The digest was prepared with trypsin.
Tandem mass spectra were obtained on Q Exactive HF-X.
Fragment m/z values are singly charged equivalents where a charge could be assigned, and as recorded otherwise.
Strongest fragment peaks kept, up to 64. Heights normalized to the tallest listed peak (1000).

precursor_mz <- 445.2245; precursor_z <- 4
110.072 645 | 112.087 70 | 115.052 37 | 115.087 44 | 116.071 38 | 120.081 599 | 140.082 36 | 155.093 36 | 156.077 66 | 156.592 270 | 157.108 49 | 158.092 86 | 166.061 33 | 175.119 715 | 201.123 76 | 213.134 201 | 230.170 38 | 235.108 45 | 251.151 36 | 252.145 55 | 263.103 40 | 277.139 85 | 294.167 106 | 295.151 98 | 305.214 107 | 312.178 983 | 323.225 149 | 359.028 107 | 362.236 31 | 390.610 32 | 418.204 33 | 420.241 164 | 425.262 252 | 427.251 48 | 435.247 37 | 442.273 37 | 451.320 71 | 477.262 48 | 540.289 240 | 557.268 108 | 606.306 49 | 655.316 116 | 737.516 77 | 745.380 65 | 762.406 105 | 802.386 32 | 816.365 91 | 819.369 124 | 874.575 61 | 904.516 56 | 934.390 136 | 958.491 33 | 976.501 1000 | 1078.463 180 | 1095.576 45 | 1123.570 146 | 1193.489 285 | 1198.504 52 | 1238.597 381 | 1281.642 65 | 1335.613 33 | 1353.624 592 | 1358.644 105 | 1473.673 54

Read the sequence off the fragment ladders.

The precursor, m/z 445.2245 with charge state 4+, has neutral mass 1776.869 Da.

y series (read from the C-terminus; start 19.018, water plus a proton):
y1 175.119: +156.101 = R
y2 312.178: +137.059 = H
y3 425.262: +113.084 = L/I
y4 540.289: +115.027 = D
y5 655.316: +115.027 = D
y6 802.386: +147.070 = F
y 1358.644: +556.258 = an unresolved gap
Final y -> MH+: 419.23 = D with the terminal +304.21

Starting from a proton (1.007), the b series reads from the N-terminus:
b1 420.241: +419.234 = D with the terminal +304.21
b2 477.262: +57.021 = G
b3 606.306: +129.044 = E
b4 762.406: +156.100 = R
b6 976.501: +214.095 = a gap, perhaps D + V
b7 1123.570: +147.069 = F
b8 1238.597: +115.027 = D
b9 1353.624: +115.027 = D
Spacing between the final b ion and MH+ minus water: 406.24 = an unresolved gap

Putting the steps together: [TMTpro]-DGER(214.095 Da)FDDLHR. This is not a full sequence. Leu and Ile weigh the same, so both are written L.

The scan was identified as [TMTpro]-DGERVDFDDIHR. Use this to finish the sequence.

VD accounts for the 214.095 gap (calc. 214.095).
Its calculated mass is 1776.872 Da, and the precursor gives 1776.869.

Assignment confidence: 0.99
Ion assignments: 110.072 is immonium H, 112.087 is immonium R-NH3, 120.081 is immonium F, 156.592 is y2++, 157.108 is y1-H2O, 158.092 is y1-NH3, 175.119 is y1, 213.134 is y3++, 235.108 is int(DF-CO), 251.151 is int(IH), 263.103 is int(DF), 294.167 is y2-H2O, 295.151 is y2-NH3, 305.214 is cleaved tag, 312.178 is y2, 420.241 is b1, 425.262 is y3, 477.262 is b2, 540.289 is y4, 606.306 is b3, 655.316 is y5, 745.380 is b4-NH3, 762.406 is b4, 802.386 is y6, 958.491 is b6-H2O, 976.501 is b6, 1095.576 is a7, 1123.570 is b7, 1238.597 is b8, 1335.613 is b9-H2O, 1353.624 is b9, 1358.644 is y11